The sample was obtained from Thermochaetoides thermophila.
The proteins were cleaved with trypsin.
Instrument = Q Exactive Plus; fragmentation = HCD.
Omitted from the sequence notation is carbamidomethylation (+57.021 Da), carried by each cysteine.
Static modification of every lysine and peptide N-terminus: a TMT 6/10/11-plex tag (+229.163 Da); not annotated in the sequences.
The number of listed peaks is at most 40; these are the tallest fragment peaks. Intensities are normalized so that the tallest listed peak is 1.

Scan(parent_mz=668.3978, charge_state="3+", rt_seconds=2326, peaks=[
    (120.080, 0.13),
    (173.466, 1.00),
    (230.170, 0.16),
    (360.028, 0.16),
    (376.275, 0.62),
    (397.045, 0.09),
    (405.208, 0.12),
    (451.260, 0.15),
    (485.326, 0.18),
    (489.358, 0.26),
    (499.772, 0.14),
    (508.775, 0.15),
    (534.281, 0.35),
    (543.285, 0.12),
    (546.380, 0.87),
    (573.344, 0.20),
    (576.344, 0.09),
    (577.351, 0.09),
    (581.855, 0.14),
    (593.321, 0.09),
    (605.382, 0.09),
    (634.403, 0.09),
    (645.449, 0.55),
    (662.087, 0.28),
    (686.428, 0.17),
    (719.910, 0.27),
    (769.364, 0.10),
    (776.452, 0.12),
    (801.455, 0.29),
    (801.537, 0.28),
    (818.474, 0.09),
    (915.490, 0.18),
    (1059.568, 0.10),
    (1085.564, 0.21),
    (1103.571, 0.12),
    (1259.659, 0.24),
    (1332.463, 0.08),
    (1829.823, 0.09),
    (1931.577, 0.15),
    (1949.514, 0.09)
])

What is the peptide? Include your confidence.
ELTIDNTSVGVVGIK
Certainty: near certain, 99%

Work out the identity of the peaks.
230.170 intact tag | 376.275 y1 | 489.358 y2 | 546.380 y3 | 573.344 b3 | 645.449 y4 | 686.428 b4 | 801.455 b5 | 801.537 y6 | 915.490 b6 | 1085.564 b8-H2O | 1103.571 b8 | 1259.659 b10

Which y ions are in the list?
y1, y2, y3, y4 and y6.

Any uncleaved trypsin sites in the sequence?
None present.

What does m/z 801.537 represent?
The peak at m/z 801.537 comes from y6, that is, the last 6 residues (GVVGIK), charge 1+.

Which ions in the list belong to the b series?
b3, b4, b5, b6, b8 and b10.